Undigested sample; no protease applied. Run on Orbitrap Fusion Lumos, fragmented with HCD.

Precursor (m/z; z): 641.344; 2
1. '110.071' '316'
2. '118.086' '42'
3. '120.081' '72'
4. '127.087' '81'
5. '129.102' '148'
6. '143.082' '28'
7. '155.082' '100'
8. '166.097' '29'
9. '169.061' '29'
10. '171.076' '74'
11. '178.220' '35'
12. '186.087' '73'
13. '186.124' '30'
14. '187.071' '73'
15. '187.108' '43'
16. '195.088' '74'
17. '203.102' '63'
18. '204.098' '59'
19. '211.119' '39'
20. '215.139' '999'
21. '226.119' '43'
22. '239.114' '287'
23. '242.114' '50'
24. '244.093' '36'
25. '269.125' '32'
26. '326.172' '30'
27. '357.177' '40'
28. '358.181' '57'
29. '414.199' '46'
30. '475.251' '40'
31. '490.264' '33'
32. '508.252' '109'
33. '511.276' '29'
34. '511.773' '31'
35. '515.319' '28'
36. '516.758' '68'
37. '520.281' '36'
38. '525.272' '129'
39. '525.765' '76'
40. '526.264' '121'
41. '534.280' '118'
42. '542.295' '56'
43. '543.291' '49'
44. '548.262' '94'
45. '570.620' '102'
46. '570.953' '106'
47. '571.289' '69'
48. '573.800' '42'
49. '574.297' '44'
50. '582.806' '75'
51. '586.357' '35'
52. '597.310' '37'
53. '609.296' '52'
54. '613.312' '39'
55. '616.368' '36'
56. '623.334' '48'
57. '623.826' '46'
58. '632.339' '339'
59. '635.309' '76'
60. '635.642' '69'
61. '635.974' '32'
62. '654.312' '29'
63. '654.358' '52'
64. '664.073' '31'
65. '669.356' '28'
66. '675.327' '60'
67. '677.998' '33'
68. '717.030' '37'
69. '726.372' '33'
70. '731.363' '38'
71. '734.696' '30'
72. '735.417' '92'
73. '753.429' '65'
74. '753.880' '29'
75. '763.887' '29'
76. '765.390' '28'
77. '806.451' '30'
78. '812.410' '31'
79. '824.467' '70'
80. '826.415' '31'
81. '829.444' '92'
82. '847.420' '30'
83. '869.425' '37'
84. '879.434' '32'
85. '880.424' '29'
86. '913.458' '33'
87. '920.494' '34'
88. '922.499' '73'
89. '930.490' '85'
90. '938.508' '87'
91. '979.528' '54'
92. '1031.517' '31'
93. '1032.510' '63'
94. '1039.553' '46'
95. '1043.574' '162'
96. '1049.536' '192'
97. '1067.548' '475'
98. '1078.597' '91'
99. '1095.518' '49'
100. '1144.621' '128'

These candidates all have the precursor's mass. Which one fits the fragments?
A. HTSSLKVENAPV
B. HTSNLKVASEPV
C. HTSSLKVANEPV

Answer: C

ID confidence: 99%
Identified fragments: {"215.139": "y2+", "1067.548": "b10+", "632.339": "precursor-H2O++", "110.071": "immonium H", "239.114": "b2+", "1049.536": "b10-H2O+", "1043.574": "y10+", "525.272": "b10-H2O++", "1144.621": "y11+", "526.264": "b5+", "534.280": "b10++", "508.252": "b5-H2O+", "735.417": "b7-H2O+", "938.508": "b9+", "525.765": "b10-NH3++", "582.806": "b11++", "186.087": "internal AN", "824.467": "b8+", "753.429": "b7+", "654.358": "b6+", "414.199": "internal VANE", "1039.553": "a10+", "574.297": "b11-NH3++", "573.800": "b11-H2O++", "118.086": "y1+", "211.119": "a2+", "244.093": "internal NE", "920.494": "b9-H2O+", "806.451": "b8-H2O+", "326.172": "y3-H2O+"}